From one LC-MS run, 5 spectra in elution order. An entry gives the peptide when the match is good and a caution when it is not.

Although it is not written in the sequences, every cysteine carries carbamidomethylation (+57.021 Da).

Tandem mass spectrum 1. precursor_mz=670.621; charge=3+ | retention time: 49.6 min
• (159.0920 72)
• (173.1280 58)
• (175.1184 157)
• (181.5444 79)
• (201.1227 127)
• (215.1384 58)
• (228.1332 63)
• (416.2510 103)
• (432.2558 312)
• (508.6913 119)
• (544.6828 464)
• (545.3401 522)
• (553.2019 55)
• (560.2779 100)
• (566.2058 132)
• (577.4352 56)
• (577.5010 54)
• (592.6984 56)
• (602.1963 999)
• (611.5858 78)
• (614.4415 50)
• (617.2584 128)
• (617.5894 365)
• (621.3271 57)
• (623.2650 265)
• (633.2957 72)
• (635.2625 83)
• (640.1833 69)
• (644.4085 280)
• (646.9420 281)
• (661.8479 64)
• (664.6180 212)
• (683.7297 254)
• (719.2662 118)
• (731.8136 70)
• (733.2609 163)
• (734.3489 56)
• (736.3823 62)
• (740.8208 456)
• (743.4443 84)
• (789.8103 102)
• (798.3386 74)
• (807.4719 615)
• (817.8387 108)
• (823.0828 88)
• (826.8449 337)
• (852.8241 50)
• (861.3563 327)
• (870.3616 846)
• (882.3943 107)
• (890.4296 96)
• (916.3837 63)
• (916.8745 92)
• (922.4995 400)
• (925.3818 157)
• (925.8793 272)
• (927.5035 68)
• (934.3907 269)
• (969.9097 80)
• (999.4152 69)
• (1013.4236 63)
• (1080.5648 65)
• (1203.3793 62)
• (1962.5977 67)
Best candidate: AAQSGDYGGAGDDYVLGSLR with a calcium ion in place of two protons (+37.947 Da); the site is not settled (confidence 90%)
Organism: Homo sapiens
What each peak is:
• (159.0920 72) (unassigned)
• (173.1280 58) (int SL-CO)
• (175.1184 157) (y1)
• (181.5444 79) (unassigned)
• (201.1227 127) (int SL)
• (215.1384 58) (unassigned)
• (228.1332 63) (unassigned)
• (416.2510 103) (unassigned)
• (432.2558 312) (y4)
• (508.6913 119) (unassigned)
• (544.6828 464) (unassigned)
• (545.3401 522) (y5)
• (553.2019 55) (unassigned)
• (560.2779 100) (unassigned)
• (566.2058 132) (unassigned)
• (577.4352 56) (unassigned)
• (577.5010 54) (unassigned)
• (592.6984 56) (unassigned)
• (602.1963 999) (unassigned)
• (611.5858 78) (unassigned)
• (614.4415 50) (unassigned)
• (617.2584 128) (unassigned)
• (617.5894 365) (unassigned)
• (621.3271 57) (unassigned)
• (623.2650 265) (y18+++)
• (633.2957 72) (unassigned)
• (635.2625 83) (unassigned)
• (640.1833 69) (unassigned)
• (644.4085 280) (y6)
• (646.9420 281) (y19+++)
• (661.8479 64) (unassigned)
• (664.6180 212) (precursor-H2O+++)
• (683.7297 254) (unassigned)
• (719.2662 118) (unassigned)
• (731.8136 70) (y14-H2O++)
• (733.2609 163) (unassigned)
• (734.3489 56) (unassigned)
• (736.3823 62) (unassigned)
• (740.8208 456) (y14++)
• (743.4443 84) (unassigned)
• (789.8103 102) (unassigned)
• (798.3386 74) (y15++)
• (807.4719 615) (y7)
• (817.8387 108) (y16-H2O++)
• (823.0828 88) (unassigned)
• (826.8449 337) (y16++)
• (852.8241 50) (unassigned)
• (861.3563 327) (y17-H2O++)
• (870.3616 846) (y17++)
• (882.3943 107) (unassigned)
• (890.4296 96) (unassigned)
• (916.3837 63) (unassigned)
• (916.8745 92) (unassigned)
• (922.4995 400) (y8)
• (925.3818 157) (y18-H2O++)
• (925.8793 272) (y18-NH3++)
• (927.5035 68) (unassigned)
• (934.3907 269) (y18++)
• (969.9097 80) (y19++)
• (999.4152 69) (unassigned)
• (1013.4236 63) (unassigned)
• (1080.5648 65) (unassigned)
• (1203.3793 62) (b13)
• (1962.5977 67) (unassigned)

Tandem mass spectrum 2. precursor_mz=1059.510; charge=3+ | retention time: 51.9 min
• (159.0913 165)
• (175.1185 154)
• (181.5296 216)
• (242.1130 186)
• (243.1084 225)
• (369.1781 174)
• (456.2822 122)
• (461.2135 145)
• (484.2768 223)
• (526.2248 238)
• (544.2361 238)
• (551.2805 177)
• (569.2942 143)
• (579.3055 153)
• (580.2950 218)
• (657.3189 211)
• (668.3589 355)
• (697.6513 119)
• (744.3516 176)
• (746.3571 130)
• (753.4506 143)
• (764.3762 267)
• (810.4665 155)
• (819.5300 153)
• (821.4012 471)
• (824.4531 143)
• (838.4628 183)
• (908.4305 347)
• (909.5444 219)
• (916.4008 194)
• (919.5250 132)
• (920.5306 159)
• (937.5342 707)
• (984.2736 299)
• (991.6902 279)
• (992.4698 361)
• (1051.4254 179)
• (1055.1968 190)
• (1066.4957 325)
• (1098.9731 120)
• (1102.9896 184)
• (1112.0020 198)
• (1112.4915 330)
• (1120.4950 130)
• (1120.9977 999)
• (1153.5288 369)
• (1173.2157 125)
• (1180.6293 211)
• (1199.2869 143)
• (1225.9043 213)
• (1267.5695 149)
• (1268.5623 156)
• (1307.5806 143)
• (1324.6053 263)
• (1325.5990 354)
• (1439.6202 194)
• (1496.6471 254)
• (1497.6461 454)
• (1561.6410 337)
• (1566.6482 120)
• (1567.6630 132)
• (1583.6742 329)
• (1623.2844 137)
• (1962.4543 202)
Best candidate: VGLPSPSSLVPGSSSQLSGN[+0.9840]GNSGTSGPSGSTTSK (confidence 70%); else VGLPSPSSLVPGSSSQLSGNGN[+0.9840]SGTSGPSGSTTSK (confidence 20%)
Organism: Homo sapiens
What each peak is (top candidate):
• (159.0913 165) (unassigned)
• (175.1185 154) (unassigned)
• (181.5296 216) (unassigned)
• (242.1130 186) (int PGS)
• (243.1084 225) (unassigned)
• (369.1781 174) (int PSPS)
• (456.2822 122) (unassigned)
• (461.2135 145) (unassigned)
• (484.2768 223) (int PSSLV)
• (526.2248 238) (unassigned)
• (544.2361 238) (int PGSSSQ)
• (551.2805 177) (unassigned)
• (569.2942 143) (int PSPSSL)
• (579.3055 153) (unassigned)
• (580.2950 218) (y6)
• (657.3189 211) (unassigned)
• (668.3589 355) (unassigned)
• (697.6513 119) (unassigned)
• (744.3516 176) (unassigned)
• (746.3571 130) (y8-H2O)
• (753.4506 143) (unassigned)
• (764.3762 267) (y8)
• (810.4665 155) (a9)
• (819.5300 153) (unassigned)
• (821.4012 471) (y9)
• (824.4531 143) (unassigned)
• (838.4628 183) (b9)
• (908.4305 347) (y10)
• (909.5444 219) (unassigned)
• (916.4008 194) (unassigned)
• (919.5250 132) (b10-H2O)
• (920.5306 159) (unassigned)
• (937.5342 707) (b10)
• (984.2736 299) (unassigned)
• (991.6902 279) (unassigned)
• (992.4698 361) (unassigned)
• (1051.4254 179) (unassigned)
• (1055.1968 190) (unassigned)
• (1066.4957 325) (y12)
• (1098.9731 120) (unassigned)
• (1102.9896 184) (unassigned)
• (1112.0020 198) (unassigned)
• (1112.4915 330) (unassigned)
• (1120.4950 130) (y25++)
• (1120.9977 999) (unassigned)
• (1153.5288 369) (y13)
• (1173.2157 125) (unassigned)
• (1180.6293 211) (unassigned)
• (1199.2869 143) (unassigned)
• (1225.9043 213) (unassigned)
• (1267.5695 149) (y14)
• (1268.5623 156) (y14 M+1)
• (1307.5806 143) (y15-NH3)
• (1324.6053 263) (y15)
• (1325.5990 354) (y15 M+1)
• (1439.6202 194) (y16)
• (1496.6471 254) (y17)
• (1497.6461 454) (y17 M+1)
• (1561.6410 337) (unassigned)
• (1566.6482 120) (y18-NH3)
• (1567.6630 132) (y18-NH3 M+1)
• (1583.6742 329) (y18)
• (1623.2844 137) (unassigned)
• (1962.4543 202) (unassigned)

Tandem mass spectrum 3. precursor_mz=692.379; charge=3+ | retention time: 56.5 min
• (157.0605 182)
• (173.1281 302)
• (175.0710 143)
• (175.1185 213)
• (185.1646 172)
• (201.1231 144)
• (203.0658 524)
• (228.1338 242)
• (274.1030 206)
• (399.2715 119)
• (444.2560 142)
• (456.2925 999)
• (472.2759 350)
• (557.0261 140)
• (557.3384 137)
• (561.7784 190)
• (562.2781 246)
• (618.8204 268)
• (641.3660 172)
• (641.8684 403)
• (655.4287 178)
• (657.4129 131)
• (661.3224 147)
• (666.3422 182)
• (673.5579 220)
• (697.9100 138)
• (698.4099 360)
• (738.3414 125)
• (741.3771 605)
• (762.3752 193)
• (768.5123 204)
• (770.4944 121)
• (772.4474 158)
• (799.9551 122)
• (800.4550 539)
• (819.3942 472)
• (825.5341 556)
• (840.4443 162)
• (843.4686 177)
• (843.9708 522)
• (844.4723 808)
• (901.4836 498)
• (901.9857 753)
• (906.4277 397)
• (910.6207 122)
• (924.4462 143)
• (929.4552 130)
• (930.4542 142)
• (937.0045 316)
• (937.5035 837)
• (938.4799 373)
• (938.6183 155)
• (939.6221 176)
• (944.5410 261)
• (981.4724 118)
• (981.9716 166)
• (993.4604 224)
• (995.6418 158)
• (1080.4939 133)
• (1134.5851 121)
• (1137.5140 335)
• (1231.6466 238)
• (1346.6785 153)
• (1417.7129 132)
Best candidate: IR[+28.0313]FPILGLGSSSGTNTSSPR (confidence 85%)
Bond coverage: 11 of 19
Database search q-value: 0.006
Organism: Homo sapiens
What each peak is:
• (157.0605 182) (unassigned)
• (173.1281 302) (unassigned)
• (175.0710 143) (unassigned)
• (175.1185 213) (y1)
• (185.1646 172) (unassigned)
• (201.1231 144) (unassigned)
• (203.0658 524) (unassigned)
• (228.1338 242) (unassigned)
• (274.1030 206) (unassigned)
• (399.2715 119) (unassigned)
• (444.2560 142) (unassigned)
• (456.2925 999) (unassigned)
• (472.2759 350) (unassigned)
• (557.0261 140) (unassigned)
• (557.3384 137) (unassigned)
• (561.7784 190) (unassigned)
• (562.2781 246) (unassigned)
• (618.8204 268) (unassigned)
• (641.3660 172) (unassigned)
• (641.8684 403) (unassigned)
• (655.4287 178) (b5)
• (657.4129 131) (unassigned)
• (661.3224 147) (y6)
• (666.3422 182) (unassigned)
• (673.5579 220) (unassigned)
• (697.9100 138) (unassigned)
• (698.4099 360) (unassigned)
• (738.3414 125) (unassigned)
• (741.3771 605) (unassigned)
• (762.3752 193) (y7)
• (768.5123 204) (b6)
• (770.4944 121) (unassigned)
• (772.4474 158) (unassigned)
• (799.9551 122) (unassigned)
• (800.4550 539) (unassigned)
• (819.3942 472) (y8)
• (825.5341 556) (b7)
• (840.4443 162) (unassigned)
• (843.4686 177) (unassigned)
• (843.9708 522) (unassigned)
• (844.4723 808) (unassigned)
• (901.4836 498) (unassigned)
• (901.9857 753) (unassigned)
• (906.4277 397) (y9)
• (910.6207 122) (a8)
• (924.4462 143) (unassigned)
• (929.4552 130) (unassigned)
• (930.4542 142) (unassigned)
• (937.0045 316) (unassigned)
• (937.5035 837) (unassigned)
• (938.4799 373) (unassigned)
• (938.6183 155) (b8)
• (939.6221 176) (b8 M+1)
• (944.5410 261) (unassigned)
• (981.4724 118) (unassigned)
• (981.9716 166) (unassigned)
• (993.4604 224) (y10)
• (995.6418 158) (b9)
• (1080.4939 133) (y11)
• (1134.5851 121) (unassigned)
• (1137.5140 335) (y12)
• (1231.6466 238) (unassigned)
• (1346.6785 153) (unassigned)
• (1417.7129 132) (unassigned)

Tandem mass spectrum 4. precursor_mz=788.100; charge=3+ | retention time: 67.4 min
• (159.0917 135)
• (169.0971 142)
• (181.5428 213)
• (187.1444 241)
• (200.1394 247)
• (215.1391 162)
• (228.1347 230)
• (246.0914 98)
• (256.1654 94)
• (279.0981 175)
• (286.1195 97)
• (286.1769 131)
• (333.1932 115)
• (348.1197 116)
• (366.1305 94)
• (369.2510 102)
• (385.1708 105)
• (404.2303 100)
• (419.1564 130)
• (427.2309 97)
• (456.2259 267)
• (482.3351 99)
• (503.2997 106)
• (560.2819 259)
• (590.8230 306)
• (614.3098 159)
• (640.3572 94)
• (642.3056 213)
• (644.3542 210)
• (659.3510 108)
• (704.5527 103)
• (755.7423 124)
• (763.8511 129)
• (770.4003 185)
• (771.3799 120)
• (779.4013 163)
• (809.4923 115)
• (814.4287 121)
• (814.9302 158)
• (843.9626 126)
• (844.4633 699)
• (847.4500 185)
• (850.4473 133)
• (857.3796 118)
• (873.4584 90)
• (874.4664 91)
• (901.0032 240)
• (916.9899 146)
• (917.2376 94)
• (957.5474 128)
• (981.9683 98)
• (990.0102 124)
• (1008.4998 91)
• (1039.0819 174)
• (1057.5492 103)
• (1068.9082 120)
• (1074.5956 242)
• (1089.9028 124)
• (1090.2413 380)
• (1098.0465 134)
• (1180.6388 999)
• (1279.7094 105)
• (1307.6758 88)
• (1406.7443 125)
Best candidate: TLAYLLPAIVHIN[+0.9840]HQPYLER (confidence 55%); else TLAYLLPAIVHINHQ[+0.9840]PYLER (confidence 20%)
What each peak is (top candidate):
• (159.0917 135) (unassigned)
• (169.0971 142) (unassigned)
• (181.5428 213) (unassigned)
• (187.1444 241) (a2)
• (200.1394 247) (unassigned)
• (215.1391 162) (b2)
• (228.1347 230) (unassigned)
• (246.0914 98) (unassigned)
• (256.1654 94) (unassigned)
• (279.0981 175) (unassigned)
• (286.1195 97) (unassigned)
• (286.1769 131) (b3)
• (333.1932 115) (unassigned)
• (348.1197 116) (unassigned)
• (366.1305 94) (unassigned)
• (369.2510 102) (unassigned)
• (385.1708 105) (unassigned)
• (404.2303 100) (unassigned)
• (419.1564 130) (unassigned)
• (427.2309 97) (unassigned)
• (456.2259 267) (unassigned)
• (482.3351 99) (unassigned)
• (503.2997 106) (unassigned)
• (560.2819 259) (unassigned)
• (590.8230 306) (unassigned)
• (614.3098 159) (unassigned)
• (640.3572 94) (unassigned)
• (642.3056 213) (unassigned)
• (644.3542 210) (unassigned)
• (659.3510 108) (y5-H2O)
• (704.5527 103) (unassigned)
• (755.7423 124) (unassigned)
• (763.8511 129) (unassigned)
• (770.4003 185) (unassigned)
• (771.3799 120) (unassigned)
• (779.4013 163) (unassigned)
• (809.4923 115) (unassigned)
• (814.4287 121) (unassigned)
• (814.9302 158) (unassigned)
• (843.9626 126) (unassigned)
• (844.4633 699) (y14++)
• (847.4500 185) (unassigned)
• (850.4473 133) (unassigned)
• (857.3796 118) (unassigned)
• (873.4584 90) (unassigned)
• (874.4664 91) (unassigned)
• (901.0032 240) (y15++)
• (916.9899 146) (unassigned)
• (917.2376 94) (unassigned)
• (957.5474 128) (y16++)
• (981.9683 98) (unassigned)
• (990.0102 124) (unassigned)
• (1008.4998 91) (unassigned)
• (1039.0819 174) (y17++)
• (1057.5492 103) (unassigned)
• (1068.9082 120) (unassigned)
• (1074.5956 242) (y18++)
• (1089.9028 124) (unassigned)
• (1090.2413 380) (unassigned)
• (1098.0465 134) (unassigned)
• (1180.6388 999) (unassigned)
• (1279.7094 105) (unassigned)
• (1307.6758 88) (y10)
• (1406.7443 125) (y11)

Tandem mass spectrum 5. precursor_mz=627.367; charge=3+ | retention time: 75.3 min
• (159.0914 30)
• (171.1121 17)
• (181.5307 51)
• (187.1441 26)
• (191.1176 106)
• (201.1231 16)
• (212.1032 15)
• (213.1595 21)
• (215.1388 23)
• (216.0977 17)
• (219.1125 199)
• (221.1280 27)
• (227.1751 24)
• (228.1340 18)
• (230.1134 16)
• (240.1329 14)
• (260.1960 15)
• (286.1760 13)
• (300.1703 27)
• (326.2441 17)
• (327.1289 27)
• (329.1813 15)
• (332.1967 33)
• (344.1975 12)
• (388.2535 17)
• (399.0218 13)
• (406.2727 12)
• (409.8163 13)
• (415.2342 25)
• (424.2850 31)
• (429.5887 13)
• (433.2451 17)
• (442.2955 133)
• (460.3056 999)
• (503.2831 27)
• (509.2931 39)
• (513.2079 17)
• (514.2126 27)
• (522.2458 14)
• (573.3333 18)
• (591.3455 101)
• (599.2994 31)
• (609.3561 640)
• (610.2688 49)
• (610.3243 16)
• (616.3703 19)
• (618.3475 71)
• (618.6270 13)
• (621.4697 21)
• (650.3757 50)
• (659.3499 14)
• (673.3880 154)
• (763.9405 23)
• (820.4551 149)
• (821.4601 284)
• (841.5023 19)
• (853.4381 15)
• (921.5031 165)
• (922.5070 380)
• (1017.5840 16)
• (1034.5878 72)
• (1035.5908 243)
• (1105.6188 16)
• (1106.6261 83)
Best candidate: ELARRFALTFGLDQLK picked at isotope +2 (confidence 90%)
Bond coverage: 9 of 15
What each peak is:
• (159.0914 30) (unassigned)
• (171.1121 17) (unassigned)
• (181.5307 51) (unassigned)
• (187.1441 26) (unassigned)
• (191.1176 106) (unassigned)
• (201.1231 16) (unassigned)
• (212.1032 15) (unassigned)
• (213.1595 21) (unassigned)
• (215.1388 23) (a2)
• (216.0977 17) (unassigned)
• (219.1125 199) (unassigned)
• (221.1280 27) (unassigned)
• (227.1751 24) (unassigned)
• (228.1340 18) (unassigned)
• (230.1134 16) (unassigned)
• (240.1329 14) (unassigned)
• (260.1960 15) (y2)
• (286.1760 13) (a3)
• (300.1703 27) (y5-NH3++)
• (326.2441 17) (unassigned)
• (327.1289 27) (unassigned)
• (329.1813 15) (unassigned)
• (332.1967 33) (int FAL)
• (344.1975 12) (unassigned)
• (388.2535 17) (y3)
• (399.0218 13) (unassigned)
• (406.2727 12) (unassigned)
• (409.8163 13) (unassigned)
• (415.2342 25) (unassigned)
• (424.2850 31) (unassigned)
• (429.5887 13) (unassigned)
• (433.2451 17) (int FALT)
• (442.2955 133) (unassigned)
• (460.3056 999) (unassigned)
• (503.2831 27) (y4)
• (509.2931 39) (unassigned)
• (513.2079 17) (unassigned)
• (514.2126 27) (unassigned)
• (522.2458 14) (unassigned)
• (573.3333 18) (unassigned)
• (591.3455 101) (unassigned)
• (599.2994 31) (unassigned)
• (609.3561 640) (unassigned)
• (610.2688 49) (unassigned)
• (610.3243 16) (unassigned)
• (616.3703 19) (y5)
• (618.3475 71) (unassigned)
• (618.6270 13) (unassigned)
• (621.4697 21) (unassigned)
• (650.3757 50) (unassigned)
• (659.3499 14) (unassigned)
• (673.3880 154) (y6)
• (763.9405 23) (unassigned)
• (820.4551 149) (y7)
• (821.4601 284) (y7 M+1)
• (841.5023 19) (unassigned)
• (853.4381 15) (unassigned)
• (921.5031 165) (y8)
• (922.5070 380) (y8 M+1)
• (1017.5840 16) (unassigned)
• (1034.5878 72) (y9)
• (1035.5908 243) (y9 M+1)
• (1105.6188 16) (y10)
• (1106.6261 83) (y10 M+1)

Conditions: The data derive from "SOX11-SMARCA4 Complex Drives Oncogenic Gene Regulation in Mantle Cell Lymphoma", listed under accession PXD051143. The sample was sourced from Homo sapiens. Conditions of this sample: strain: JVM2; material: nuclear protein extract; genotype: BioID2-SOX11 fusion; treatment: doxycycline 0.1 ug/mL and biotin 50 uM; time: 24 h; extract: streptavidin pull-down of biotinylated proteins. The sample was digested using trypsin. Peptides were fragmented with HCD and the spectra were recorded on Orbitrap Fusion Lumos.